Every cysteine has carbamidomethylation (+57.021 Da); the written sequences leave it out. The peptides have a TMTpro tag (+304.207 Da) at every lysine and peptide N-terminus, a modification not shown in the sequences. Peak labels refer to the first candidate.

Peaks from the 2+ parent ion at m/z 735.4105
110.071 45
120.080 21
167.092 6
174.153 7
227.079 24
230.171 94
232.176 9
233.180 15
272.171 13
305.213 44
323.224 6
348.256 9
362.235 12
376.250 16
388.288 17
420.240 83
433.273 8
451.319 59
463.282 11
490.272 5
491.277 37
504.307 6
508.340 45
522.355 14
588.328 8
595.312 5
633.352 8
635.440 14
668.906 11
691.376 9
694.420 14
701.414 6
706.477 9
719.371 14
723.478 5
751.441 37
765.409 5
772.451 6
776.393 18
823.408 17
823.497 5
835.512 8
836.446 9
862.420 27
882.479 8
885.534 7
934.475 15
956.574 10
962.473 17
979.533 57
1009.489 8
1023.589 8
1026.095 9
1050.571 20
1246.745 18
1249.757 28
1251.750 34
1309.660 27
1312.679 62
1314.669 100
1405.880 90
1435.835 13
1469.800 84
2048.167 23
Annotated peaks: y1 = 451.319; y2 = 508.340; y3 = 694.420; y4 = 751.441; y5 = 882.479; y6 = 979.533; y6^2 = 490.272; y7 = 1050.571; b1 = 420.240; b2 = 491.277; b3 = 588.328; b4 = 719.371; b5 = 776.393; b6 = 962.473; a2 = 463.282; a4 = 691.376; a6 = 934.475; precursor = 1469.800; intact tag = 305.213
Call: DAPMGWGK
Estimated confidence: very high, 99%
Modified residues: only the fixed ones; Calculated mass: 1468.7994 Da; Precursor mass error: +4.8 ppm; Measured neutral mass: 1468.806 Da

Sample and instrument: Protease for the digest: trypsin. Instrument: Orbitrap Exploris 480. Fragment peaks have been charge-reduced to 1+ wherever their charge could be determined.